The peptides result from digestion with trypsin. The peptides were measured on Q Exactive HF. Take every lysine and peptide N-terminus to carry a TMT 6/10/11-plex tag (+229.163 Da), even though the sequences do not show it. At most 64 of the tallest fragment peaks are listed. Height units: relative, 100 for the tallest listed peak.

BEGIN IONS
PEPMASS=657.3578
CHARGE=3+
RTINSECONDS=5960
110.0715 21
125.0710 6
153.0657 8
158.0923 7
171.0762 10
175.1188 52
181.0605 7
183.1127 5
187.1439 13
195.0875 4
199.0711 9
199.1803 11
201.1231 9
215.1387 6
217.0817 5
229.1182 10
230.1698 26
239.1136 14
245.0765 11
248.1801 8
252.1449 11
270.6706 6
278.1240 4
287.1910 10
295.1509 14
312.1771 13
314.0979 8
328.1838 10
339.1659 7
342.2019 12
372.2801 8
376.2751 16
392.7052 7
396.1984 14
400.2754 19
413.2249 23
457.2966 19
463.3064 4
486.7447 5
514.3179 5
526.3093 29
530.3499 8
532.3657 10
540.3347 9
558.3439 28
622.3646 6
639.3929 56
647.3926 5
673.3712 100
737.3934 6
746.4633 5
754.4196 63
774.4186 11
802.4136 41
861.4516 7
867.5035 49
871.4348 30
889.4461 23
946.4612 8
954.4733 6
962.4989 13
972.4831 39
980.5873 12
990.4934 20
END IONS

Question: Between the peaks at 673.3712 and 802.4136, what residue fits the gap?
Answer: The separation is 129.0424, consistent with glutamate (E) at residue mass 129.0426.

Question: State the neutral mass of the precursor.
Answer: 1969.052 Da, i.e. (m/z − 1.00728) × 3.

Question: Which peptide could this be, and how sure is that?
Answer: GLGTDESTIIDIITHR - very high

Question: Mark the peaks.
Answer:
- 110.0715: imm H
- 158.0923: y1-17
- 175.1188: y1
- 187.1439: internal TI-28
- 199.0711: internal TD-18
- 201.1231: internal ID-28
- 215.1387: internal TI
- 217.0817: internal TD
- 229.1182: internal ID
- 230.1698: tag ion
- 239.1136: internal TH
- 245.0765: internal DE
- 287.1910: b1
- 295.1509: y2-17
- 312.1771: y2
- 342.2019: internal IID
- 372.2801: a2
- 396.1984: y3-17
- 400.2754: b2
- 413.2249: y3
- 457.2966: b3
- 526.3093: y4
- 530.3499: a4
- 540.3347: b4-18
- 558.3439: b4
- 622.3646: y5-17
- 639.3929: y5
- 673.3712: b5
- 737.3934: y6-17
- 754.4196: y6
- 774.4186: a6
- 802.4136: b6
- 861.4516: a7
- 867.5035: y7
- 871.4348: b7-18
- 889.4461: b7
- 962.4989: a8
- 972.4831: b8-18
- 980.5873: y8
- 990.4934: b8

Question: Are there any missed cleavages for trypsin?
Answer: Zero.